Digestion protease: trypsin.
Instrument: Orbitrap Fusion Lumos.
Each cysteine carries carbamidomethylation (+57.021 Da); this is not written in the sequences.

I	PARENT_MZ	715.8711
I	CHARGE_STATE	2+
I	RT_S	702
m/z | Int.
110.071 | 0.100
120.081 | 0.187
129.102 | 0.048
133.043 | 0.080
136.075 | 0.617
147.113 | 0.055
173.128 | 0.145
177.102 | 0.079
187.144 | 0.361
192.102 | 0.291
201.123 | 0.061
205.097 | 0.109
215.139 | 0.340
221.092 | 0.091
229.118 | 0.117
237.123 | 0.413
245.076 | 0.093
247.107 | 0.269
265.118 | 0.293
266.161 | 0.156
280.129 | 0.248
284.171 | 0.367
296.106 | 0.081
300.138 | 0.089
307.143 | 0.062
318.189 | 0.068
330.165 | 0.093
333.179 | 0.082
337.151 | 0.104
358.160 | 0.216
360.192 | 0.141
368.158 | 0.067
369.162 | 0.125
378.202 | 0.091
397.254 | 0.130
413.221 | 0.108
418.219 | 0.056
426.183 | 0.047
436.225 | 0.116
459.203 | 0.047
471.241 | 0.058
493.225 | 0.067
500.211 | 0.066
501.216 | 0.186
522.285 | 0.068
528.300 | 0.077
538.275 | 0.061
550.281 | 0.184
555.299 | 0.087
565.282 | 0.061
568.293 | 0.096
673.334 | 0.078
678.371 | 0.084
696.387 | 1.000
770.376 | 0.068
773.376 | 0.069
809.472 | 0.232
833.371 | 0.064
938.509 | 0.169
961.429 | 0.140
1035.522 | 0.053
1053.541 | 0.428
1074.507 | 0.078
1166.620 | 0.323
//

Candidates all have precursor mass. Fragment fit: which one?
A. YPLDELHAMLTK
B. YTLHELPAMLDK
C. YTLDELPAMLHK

The answer is C. Looking at matched b and y ions, we get 1 for A, 5 for B and 12 for C.

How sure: secure
Ion assignments: 147.11: y1; 284.17: y2; 397.25: y3; 528.30: y4; 696.39: y6; 809.47: y7; 938.51: y8; 1053.54: y9; 1166.62: y10; 265.12: b2; 378.20: b3; 493.23: b4; 129.10: y1-H2O; 266.16: y2-H2O; 1035.52: y9-H2O; 247.11: b2-H2O; 360.19: b3-H2O; 237.12: a2; 187.14: int(TL-CO); 201.12: int(LD-CO); 215.14: int(TL); 229.12: int(LD); 245.08: int(DE); 300.14: int(PAM); 330.17: int(TLD); 358.16: int(LDE); 413.22: int(LPAM); 471.24: int(LDEL); 550.28: int(PAMLH); 110.07: imm H; 136.08: imm Y